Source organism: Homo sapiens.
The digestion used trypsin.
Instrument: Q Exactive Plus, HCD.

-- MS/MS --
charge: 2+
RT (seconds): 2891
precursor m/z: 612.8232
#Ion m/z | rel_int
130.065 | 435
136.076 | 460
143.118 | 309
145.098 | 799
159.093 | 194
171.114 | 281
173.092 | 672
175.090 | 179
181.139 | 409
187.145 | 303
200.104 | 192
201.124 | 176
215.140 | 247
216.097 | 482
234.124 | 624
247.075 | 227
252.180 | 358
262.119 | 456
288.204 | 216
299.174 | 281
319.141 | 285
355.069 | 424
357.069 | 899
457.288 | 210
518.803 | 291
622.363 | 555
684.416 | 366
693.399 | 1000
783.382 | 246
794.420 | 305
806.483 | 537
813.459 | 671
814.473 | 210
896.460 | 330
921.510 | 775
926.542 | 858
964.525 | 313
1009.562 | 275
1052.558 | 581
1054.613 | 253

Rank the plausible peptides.
TAMDLAAEQLR(+6) 0.99

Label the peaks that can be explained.
y1 = 181.139; y5 = 622.363; y6 = 693.399; y7 = 806.483; y8 = 921.510; y9 = 1052.558; b2 = 173.092; a2 = 145.098

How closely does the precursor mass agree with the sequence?
The calculated m/z is 612.8211, so the error is +3.5 ppm.

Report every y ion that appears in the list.
y1, y5, y6, y7, y8 and y9.